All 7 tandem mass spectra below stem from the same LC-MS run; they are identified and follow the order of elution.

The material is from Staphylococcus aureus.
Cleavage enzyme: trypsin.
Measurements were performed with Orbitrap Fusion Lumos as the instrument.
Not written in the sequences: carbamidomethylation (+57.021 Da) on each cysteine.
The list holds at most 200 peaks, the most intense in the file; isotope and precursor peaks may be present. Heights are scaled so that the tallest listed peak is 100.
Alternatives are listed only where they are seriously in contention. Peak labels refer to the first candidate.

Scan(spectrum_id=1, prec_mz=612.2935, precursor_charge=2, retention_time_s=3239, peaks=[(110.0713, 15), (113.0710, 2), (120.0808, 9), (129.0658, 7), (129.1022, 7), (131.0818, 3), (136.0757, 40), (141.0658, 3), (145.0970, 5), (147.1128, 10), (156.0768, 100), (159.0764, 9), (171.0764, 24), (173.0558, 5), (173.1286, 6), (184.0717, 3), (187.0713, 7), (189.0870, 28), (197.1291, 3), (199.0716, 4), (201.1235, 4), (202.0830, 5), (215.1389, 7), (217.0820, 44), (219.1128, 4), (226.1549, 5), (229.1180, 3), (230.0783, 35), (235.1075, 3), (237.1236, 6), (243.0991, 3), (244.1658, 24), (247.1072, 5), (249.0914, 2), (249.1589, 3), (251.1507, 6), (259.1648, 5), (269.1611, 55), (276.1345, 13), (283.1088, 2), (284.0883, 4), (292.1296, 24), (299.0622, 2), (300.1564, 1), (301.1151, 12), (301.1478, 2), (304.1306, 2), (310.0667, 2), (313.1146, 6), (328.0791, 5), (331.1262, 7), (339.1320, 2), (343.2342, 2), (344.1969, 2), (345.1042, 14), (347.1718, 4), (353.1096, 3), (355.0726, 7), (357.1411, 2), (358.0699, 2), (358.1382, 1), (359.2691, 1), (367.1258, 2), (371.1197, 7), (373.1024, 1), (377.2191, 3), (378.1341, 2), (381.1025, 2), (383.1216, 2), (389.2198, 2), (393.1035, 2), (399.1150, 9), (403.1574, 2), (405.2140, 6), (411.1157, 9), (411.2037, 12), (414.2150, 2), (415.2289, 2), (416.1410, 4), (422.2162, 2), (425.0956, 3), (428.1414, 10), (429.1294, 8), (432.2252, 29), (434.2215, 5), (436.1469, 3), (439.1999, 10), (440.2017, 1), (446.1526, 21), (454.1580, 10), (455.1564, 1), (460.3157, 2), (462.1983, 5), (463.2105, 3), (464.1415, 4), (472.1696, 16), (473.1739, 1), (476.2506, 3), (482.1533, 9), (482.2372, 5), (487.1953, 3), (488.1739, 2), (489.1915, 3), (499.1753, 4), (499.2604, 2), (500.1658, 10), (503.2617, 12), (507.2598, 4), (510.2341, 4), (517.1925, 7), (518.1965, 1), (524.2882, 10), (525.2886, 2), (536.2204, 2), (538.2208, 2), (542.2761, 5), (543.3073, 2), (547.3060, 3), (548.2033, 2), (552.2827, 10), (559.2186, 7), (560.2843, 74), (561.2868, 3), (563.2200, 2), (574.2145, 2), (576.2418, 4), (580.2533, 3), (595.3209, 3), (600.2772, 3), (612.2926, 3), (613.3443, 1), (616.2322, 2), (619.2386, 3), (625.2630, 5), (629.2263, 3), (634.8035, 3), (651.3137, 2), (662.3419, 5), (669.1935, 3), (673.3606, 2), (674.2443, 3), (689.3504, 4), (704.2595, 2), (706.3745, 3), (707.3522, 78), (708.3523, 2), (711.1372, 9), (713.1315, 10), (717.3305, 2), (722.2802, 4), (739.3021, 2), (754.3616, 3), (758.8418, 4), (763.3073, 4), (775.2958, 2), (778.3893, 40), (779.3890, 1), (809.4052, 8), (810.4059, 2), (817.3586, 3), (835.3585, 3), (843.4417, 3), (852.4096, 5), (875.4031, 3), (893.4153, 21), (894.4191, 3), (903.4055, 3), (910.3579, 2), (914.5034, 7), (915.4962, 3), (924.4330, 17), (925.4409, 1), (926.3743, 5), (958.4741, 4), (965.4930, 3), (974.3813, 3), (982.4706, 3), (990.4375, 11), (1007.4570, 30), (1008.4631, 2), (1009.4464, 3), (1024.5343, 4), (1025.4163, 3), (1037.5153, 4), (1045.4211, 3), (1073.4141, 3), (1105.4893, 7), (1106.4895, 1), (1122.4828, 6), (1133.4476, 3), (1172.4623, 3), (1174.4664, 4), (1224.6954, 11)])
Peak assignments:
147.1128 → y1 +K
434.2215 → y4 +SEA
547.3060 → y5 +I
662.3419 → y6 +D
809.4052 → y7 +F
924.4330 → y8 +D
1037.5153 → y9 +I
187.0713 → b2 +GE
300.1564 → b3 +I
129.1022 → y1-H2O
201.1235 → y2-NH3
159.0764 → a2
612.2926 → precursor++
120.0808 → Imm-F
810.4059 → y7 isotope
925.4409 → y8 isotope
Best candidate: GEIDFDISEAK (prob. 90%)

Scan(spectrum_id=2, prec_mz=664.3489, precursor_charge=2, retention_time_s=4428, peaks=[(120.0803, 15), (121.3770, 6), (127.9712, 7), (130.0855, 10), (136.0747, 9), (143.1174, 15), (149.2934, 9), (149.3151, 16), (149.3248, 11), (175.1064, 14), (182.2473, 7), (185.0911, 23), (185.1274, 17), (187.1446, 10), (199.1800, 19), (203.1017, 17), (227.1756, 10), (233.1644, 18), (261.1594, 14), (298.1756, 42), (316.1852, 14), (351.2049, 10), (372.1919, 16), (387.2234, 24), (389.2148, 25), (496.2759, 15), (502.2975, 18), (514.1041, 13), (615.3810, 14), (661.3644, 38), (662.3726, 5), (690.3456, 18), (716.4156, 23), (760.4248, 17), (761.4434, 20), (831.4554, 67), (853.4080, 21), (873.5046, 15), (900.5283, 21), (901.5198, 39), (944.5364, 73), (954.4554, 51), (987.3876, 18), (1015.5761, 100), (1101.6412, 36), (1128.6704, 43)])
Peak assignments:
690.3456 → y6
853.4080 → y7 +Y
954.4554 → y8 +T
261.1594 → b2 +LF
233.1644 → a2
120.0803 → Imm-F
136.0747 → Imm-Y
Best candidate: LFITYSDIEAR (prob. 90%)

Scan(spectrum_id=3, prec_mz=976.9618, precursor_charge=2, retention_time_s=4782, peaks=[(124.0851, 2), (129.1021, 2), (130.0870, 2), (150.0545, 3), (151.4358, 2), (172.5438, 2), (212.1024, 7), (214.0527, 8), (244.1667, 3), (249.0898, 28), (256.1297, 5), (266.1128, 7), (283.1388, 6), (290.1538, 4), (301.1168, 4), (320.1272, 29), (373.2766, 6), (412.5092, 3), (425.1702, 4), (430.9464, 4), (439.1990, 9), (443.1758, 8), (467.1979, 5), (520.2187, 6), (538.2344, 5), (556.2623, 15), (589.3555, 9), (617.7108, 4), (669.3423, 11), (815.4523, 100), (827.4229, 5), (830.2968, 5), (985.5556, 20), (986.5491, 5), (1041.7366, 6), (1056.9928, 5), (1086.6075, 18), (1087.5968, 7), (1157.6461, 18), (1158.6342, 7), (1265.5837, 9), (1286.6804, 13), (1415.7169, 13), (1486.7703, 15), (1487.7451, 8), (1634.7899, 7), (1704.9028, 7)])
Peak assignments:
244.1667 → y2 +PK
212.1024 → b2 +NP
283.1388 → b3 +A
1265.5837 → b11
129.1021 → y1-H2O
130.0870 → y1-NH3
266.1128 → b3-NH3
Best candidate: NPAYEIGDIYEEDVTPK (prob. 90%)

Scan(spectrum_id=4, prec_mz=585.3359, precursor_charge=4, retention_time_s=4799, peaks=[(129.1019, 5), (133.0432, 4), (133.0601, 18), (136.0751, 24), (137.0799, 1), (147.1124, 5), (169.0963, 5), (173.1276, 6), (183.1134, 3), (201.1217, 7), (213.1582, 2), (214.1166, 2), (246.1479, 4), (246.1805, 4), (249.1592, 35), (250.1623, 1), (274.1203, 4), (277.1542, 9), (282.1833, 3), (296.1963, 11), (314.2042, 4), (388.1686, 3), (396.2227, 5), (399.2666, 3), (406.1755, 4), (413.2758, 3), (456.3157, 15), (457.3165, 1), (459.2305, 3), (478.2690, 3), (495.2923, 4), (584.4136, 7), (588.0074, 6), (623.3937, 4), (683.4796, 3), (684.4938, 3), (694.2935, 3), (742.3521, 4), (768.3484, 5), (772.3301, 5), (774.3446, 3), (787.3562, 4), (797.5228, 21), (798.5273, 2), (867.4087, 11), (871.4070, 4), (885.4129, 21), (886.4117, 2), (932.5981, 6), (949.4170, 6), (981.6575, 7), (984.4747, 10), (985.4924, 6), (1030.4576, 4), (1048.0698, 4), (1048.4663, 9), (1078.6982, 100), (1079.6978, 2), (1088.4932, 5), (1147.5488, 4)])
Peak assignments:
147.1124 → y1 +K
246.1805 → y2 +V
456.3157 → y4 +PI
683.4796 → y6 +VK
797.5228 → y7 +N
399.2666 → y7++
1078.6982 → y10 +PAI
277.1542 → b2 +LY
129.1019 → y1-H2O
249.1592 → a2
169.0963 → int(PA)
173.1276 → int(TV-CO)
183.1134 → int(TV-H2O)
201.1217 → int(TV)
213.1582 → int(IV)
214.1166 → int(NV)
282.1833 → int(PAI)
296.1963 → int(VVP)
396.2227 → int(PAIN)
495.2923 → int(PAINV)
136.0751 → Imm-Y
137.0799 → Imm-Y isotope
250.1623 → a2 isotope
457.3165 → y4 isotope
798.5273 → y7 isotope
1079.6978 → y10 isotope
Best candidate: LYLTSHMDTVVPAINVKPIVK (prob. 90%)

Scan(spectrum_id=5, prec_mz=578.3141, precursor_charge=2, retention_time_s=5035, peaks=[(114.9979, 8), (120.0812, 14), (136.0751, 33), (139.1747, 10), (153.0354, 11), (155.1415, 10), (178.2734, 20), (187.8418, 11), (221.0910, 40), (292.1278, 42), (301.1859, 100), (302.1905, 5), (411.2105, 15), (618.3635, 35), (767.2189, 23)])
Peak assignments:
301.1859 → y3 +PGK
618.3635 → y6 +GLF
221.0910 → b2 +YG
292.1278 → b3 +A
120.0812 → Imm-F
136.0751 → Imm-Y
302.1905 → y3 isotope
Best candidate: YGAFVGLFPGK (prob. 90%)

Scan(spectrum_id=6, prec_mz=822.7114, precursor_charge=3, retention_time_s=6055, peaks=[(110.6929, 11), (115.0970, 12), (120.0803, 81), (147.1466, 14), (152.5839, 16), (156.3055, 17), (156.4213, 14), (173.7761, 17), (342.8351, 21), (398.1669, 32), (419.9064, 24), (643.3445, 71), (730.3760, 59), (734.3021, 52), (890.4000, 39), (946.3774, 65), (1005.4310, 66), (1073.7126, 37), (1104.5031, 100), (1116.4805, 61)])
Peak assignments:
643.3445 → y6
730.3760 → y7 +S
890.4000 → y8 +C
1005.4310 → y9 +D
1104.5031 → y10 +V
734.3021 → b7
946.3774 → b9 +PD
1116.4805 → b11 +VA
398.1669 → int(PAND)
120.0803 → Imm-F
Best candidate: ASAEM[Oxidation]IDPDVAFVVDCSPANDVK (prob. 90%)

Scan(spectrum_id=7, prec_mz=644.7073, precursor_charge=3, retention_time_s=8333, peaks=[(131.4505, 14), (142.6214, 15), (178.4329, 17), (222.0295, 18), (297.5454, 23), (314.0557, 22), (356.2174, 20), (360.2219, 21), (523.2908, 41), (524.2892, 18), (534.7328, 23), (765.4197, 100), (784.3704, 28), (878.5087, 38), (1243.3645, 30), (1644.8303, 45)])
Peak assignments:
360.2219 → y3 +NVK
523.2908 → y4 +Y
765.4197 → y6 +EL
878.5087 → y7 +I
356.2174 → int(LIE)
524.2892 → y4 isotope
Best candidate: ATSLLDIINLIELYNVK (prob. 90%)